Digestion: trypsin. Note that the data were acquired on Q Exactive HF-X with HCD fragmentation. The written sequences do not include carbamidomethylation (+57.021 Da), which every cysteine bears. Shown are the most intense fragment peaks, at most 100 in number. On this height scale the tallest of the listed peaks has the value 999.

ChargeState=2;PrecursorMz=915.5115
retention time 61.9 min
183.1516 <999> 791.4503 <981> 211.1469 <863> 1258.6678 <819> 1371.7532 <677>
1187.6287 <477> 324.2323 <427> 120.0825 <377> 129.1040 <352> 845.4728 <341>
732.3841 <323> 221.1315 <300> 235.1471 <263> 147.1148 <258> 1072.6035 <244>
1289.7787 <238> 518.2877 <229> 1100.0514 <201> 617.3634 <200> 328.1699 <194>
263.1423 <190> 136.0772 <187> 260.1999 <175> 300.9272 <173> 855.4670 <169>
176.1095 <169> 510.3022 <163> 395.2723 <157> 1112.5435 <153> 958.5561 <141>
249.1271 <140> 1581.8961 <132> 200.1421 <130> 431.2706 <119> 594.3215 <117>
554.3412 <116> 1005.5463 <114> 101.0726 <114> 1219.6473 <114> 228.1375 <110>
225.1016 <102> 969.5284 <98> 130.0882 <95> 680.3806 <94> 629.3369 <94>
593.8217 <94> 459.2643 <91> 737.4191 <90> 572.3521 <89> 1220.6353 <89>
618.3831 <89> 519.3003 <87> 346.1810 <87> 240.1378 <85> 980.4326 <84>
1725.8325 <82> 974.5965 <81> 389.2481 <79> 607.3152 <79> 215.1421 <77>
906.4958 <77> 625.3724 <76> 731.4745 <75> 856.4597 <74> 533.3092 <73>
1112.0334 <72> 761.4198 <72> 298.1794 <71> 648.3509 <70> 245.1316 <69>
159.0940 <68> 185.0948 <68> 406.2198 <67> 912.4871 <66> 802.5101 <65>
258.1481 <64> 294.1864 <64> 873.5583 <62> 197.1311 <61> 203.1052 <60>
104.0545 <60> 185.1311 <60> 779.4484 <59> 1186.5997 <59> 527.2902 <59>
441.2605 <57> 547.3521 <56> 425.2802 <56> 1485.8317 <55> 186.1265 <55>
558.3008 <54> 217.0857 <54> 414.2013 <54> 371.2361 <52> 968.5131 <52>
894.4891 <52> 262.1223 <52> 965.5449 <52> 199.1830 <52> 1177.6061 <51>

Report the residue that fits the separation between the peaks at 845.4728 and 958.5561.
The observed gap, 113.0833, agrees with the residue mass of leucine or isoleucine (L/I), 113.0841.

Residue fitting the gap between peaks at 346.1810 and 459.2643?
The spacing comes out at 113.0833. That corresponds to leucine or isoleucine (L/I), residue mass 113.0841.

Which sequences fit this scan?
{"FTPILADNLIDVEEIK": "99%"}

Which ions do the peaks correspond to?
[(120.0825, "Imm-F"), (129.1040, "y1-H2O"), (130.0882, "y1-NH3"), (147.1148, "y1"), (183.1516, "internal-PI-CO"), (185.1311, "internal-LA"), (200.1421, "internal-NL-CO"), (211.1469, "internal-PI"), (221.1315, "a2"), (228.1375, "internal-NL"), (249.1271, "b2"), (260.1999, "y2"), (324.2323, "internal-PIL"), (328.1699, "b3-H2O"), (346.1810, "b3"), (371.2361, "y3-H2O"), (389.2481, "y3"), (395.2723, "internal-PILA"), (414.2013, "internal-LADN"), (425.2802, "internal-TPIL"), (431.2706, "a4"), (459.2643, "b4"), (510.3022, "internal-PILAD"), (518.2877, "y4"), (554.3412, "b5-H2O"), (572.3521, "b5"), (594.3215, "y10++"), (617.3634, "y5"), (625.3724, "b6-H2O"), (732.3841, "y6"), (791.4503, "y14++"), (845.4728, "y7"), (906.4958, "prec-H2O++"), (958.5561, "y8"), (968.5131, "b9-NH3"), (1072.6035, "y9"), (1187.6287, "y10"), (1258.6678, "y11"), (1371.7532, "y12"), (1581.8961, "y14")]

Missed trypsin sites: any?
None.